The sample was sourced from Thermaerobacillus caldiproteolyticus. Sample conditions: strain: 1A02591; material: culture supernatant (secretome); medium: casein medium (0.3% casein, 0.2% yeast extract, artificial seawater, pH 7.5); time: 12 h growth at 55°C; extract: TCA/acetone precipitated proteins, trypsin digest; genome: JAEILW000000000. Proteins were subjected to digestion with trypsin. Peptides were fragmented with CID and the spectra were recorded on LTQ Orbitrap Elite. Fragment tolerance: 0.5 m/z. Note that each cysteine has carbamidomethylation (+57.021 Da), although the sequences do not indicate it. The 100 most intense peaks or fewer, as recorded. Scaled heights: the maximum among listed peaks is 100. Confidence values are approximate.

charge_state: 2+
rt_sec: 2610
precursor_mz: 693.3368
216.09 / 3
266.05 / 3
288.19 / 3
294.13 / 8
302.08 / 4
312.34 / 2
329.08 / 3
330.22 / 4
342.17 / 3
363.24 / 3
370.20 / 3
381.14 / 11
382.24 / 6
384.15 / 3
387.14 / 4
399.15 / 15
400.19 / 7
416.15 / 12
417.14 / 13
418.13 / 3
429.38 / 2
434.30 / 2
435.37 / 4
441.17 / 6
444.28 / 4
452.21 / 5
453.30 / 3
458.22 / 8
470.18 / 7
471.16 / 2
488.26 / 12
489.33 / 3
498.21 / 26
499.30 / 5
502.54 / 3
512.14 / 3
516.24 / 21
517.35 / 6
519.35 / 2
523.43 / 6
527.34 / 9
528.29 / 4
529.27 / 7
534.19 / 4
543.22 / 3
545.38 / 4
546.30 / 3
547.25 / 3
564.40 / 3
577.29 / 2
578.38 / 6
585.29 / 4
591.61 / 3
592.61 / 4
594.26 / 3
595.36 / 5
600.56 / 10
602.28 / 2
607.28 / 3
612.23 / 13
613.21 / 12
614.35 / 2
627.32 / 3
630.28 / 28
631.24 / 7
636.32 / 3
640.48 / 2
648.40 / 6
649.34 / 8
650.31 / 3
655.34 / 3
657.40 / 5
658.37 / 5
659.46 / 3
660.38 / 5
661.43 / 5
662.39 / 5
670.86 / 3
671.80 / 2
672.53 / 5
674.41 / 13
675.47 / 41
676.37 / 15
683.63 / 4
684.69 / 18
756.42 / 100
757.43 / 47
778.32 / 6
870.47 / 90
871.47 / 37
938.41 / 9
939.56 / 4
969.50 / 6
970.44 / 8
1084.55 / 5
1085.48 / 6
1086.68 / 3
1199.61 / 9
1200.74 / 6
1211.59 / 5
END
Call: SVDDVNPNEQLR
Match confidence: 99%
Molecular formula: C56H92N18O23; Precursor mass error: +0.6 ppm; Bonds covered: 9 of 11; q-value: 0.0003; Protein match: Fumarate hydratase class I (HNR31_003302, A0A7V9Z9D6); Order taken from the database: S1-V2, P7-N8
Annotation: y2 at 288.19 | b3 at 302.08 | b4-H2O at 399.15 | y3 at 416.15 | b4 at 417.14 | b4 isotope at 418.13 | a5 at 488.26 | b5-H2O at 498.21 | b5-H2O isotope at 499.30 | b5 at 516.24 | b5 isotope at 517.35 | y4-H2O at 527.34 | y4 at 545.38 | y10++ at 600.56 | a6 at 602.28 | b6-H2O at 612.23 | b6 at 630.28 | b6 isotope at 631.24 | y6 at 756.42 | y6 isotope at 757.43 | y7 at 870.47 | y7 isotope at 871.47 | y8 at 969.50 | b9 at 970.44 | y9 at 1084.55 | y10 at 1199.61 | y10 isotope at 1200.74 | b11 at 1211.59